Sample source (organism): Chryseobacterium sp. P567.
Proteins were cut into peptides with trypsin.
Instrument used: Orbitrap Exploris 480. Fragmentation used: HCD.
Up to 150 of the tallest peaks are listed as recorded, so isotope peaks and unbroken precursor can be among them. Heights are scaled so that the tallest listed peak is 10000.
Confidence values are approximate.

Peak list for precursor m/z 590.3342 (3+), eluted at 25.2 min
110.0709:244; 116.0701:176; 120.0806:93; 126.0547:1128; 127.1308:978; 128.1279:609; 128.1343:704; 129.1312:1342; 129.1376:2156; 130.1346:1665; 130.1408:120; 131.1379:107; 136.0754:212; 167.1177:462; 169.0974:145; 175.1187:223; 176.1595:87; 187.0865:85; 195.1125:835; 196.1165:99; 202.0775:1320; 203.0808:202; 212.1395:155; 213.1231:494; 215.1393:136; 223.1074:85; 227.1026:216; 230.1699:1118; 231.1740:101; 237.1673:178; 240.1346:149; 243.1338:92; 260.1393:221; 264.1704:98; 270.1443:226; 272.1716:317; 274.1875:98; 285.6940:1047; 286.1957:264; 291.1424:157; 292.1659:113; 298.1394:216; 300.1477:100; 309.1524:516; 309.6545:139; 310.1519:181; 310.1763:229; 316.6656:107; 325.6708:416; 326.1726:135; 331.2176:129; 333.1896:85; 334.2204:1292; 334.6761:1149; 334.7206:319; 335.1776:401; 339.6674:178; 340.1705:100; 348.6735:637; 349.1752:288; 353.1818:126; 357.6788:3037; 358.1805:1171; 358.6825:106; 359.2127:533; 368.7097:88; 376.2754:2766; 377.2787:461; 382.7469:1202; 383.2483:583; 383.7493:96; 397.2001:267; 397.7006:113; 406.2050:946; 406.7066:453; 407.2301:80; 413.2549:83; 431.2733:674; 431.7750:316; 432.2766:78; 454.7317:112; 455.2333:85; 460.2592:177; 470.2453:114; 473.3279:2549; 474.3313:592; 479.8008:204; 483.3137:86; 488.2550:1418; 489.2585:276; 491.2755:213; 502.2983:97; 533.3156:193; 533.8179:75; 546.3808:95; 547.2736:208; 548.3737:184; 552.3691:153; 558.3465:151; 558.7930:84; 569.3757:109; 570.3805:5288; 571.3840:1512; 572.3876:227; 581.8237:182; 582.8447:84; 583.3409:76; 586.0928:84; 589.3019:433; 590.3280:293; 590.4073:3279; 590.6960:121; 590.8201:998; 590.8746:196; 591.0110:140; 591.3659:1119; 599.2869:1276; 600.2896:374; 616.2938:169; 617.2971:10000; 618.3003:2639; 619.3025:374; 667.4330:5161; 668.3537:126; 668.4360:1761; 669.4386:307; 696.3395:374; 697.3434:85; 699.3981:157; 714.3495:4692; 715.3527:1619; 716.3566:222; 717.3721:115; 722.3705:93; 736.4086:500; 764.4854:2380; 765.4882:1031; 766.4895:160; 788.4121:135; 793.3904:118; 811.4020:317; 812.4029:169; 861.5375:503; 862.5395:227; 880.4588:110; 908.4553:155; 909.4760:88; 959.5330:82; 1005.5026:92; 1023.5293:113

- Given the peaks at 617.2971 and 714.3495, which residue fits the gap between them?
  The gap is 97.0524, which matches proline (P), residue mass 97.0528.

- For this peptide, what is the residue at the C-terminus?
  Lysine [K].

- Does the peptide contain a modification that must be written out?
  Yes, as follows: a TMT 6/10/11-plex tag on the N-terminus and a TMT 6/10/11-plex tag on K12.

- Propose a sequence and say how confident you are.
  {"(tmt)-EEEPPPPPPPPK(tmt)": 0.99}

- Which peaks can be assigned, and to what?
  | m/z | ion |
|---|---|
| 376.2754 | y1+ |
| 473.3279 | y2+ |
| 237.1673 | y2++ |
| 570.3805 | y3+ |
| 285.6940 | y3++ |
| 667.4330 | y4+ |
| 334.2204 | y4++ |
| 764.4854 | y5+ |
| 382.7469 | y5++ |
| 861.5375 | y6+ |
| 431.2733 | y6++ |
| 479.8008 | y7++ |
| 359.2127 | b1+ |
| 488.2550 | b2+ |
| 617.2971 | b3+ |
| 714.3495 | b4+ |
| 811.4020 | b5+ |
| 908.4553 | b6+ |
| 1005.5026 | b7+ |
| 552.3691 | y3-H2O+ |
| 470.2453 | b2-H2O+ |
| 599.2869 | b3-H2O+ |
| 696.3395 | b4-H2O+ |
| 793.3904 | b5-H2O+ |
| 331.2176 | a1+ |
| 460.2592 | a2+ |
| 880.4588 | a6+ |
| 167.1177 | int(PP-CO) |
| 195.1125 | int(PP) |
| 227.1026 | int(EP) |
| 292.1659 | int(PPP) |
| 230.1699 | whole tag |
| 127.1308 | tag reporter |
| 128.1279 | tag reporter |
| 128.1343 | tag reporter |
| 129.1312 | tag reporter |
| 129.1376 | tag reporter |
| 130.1346 | tag reporter |
| 130.1408 | tag reporter |
| 131.1379 | tag reporter |
| 196.1165 | int(PP) 13C |
| 231.1740 | whole tag 13C |
| 286.1957 | y3++ 13C |
| 334.7206 | y4++ 13C |
| 377.2787 | y1+ 13C |
| 383.2483 | y5++ 13C |
| 383.7493 | y5++ 13C2 |
| 431.7750 | y6++ 13C |
| 432.2766 | y6++ 13C2 |
| 474.3313 | y2+ 13C |
| 489.2585 | b2+ 13C |
| 571.3840 | y3+ 13C |
| 572.3876 | y3+ 13C2 |
| 600.2896 | b3-H2O+ 13C |
| 618.3003 | b3+ 13C |
| 619.3025 | b3+ 13C2 |
| 668.4360 | y4+ 13C |
| 669.4386 | y4+ 13C2 |
| 697.3434 | b4-H2O+ 13C |
| 715.3527 | b4+ 13C |
| 716.3566 | b4+ 13C2 |
| 765.4882 | y5+ 13C |
| 766.4895 | y5+ 13C2 |
| 812.4029 | b5+ 13C |
| 862.5395 | y6+ 13C |

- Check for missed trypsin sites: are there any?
  Missed cleavages: none.

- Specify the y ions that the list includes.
  y1, y2, y3, y4, y5, y6 and y7.

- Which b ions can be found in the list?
  b1, b2, b3, b4, b5, b6 and b7.

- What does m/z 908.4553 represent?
  At m/z 908.4553 the ion is b6+, which denotes the first 6 residues (EEEPPP), charge 1+.